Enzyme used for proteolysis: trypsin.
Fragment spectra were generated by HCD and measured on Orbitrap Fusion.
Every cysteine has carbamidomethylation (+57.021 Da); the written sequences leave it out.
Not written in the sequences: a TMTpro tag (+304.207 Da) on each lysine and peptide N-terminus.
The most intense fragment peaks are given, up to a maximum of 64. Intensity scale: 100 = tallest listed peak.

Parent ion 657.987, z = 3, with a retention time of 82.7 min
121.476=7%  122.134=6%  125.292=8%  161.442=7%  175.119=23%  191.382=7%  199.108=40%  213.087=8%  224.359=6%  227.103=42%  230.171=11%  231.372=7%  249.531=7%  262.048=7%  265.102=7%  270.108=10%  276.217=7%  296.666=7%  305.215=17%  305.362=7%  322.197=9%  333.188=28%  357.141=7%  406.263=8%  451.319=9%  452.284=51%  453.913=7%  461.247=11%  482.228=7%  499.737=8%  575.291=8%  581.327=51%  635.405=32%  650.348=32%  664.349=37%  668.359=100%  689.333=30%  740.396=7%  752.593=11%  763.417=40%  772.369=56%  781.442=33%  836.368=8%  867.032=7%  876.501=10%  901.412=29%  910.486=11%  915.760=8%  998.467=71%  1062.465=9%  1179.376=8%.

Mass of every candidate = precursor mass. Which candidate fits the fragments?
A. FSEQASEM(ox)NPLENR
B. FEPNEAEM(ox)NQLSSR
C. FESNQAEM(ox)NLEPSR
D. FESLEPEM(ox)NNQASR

Option: D; peptide: FESLEPEM(ox)NNQASR.

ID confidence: 0.99
Peak identities: 175.12 is y1, 199.11 is internal-EP-CO, 227.10 is internal-EP, 305.22 is tag ion, 333.19 is y3, 452.28 is b1, 461.25 is y4, 575.29 is y5, 581.33 is b2, 650.35 is b3-H2O, 668.36 is b3, 689.33 is y6, 772.37 is y7-CH4SO, 781.44 is b4, 836.37 is y7, 901.41 is y8-CH4SO, 910.49 is b5, 998.47 is y9-CH4SO, 1062.47 is y9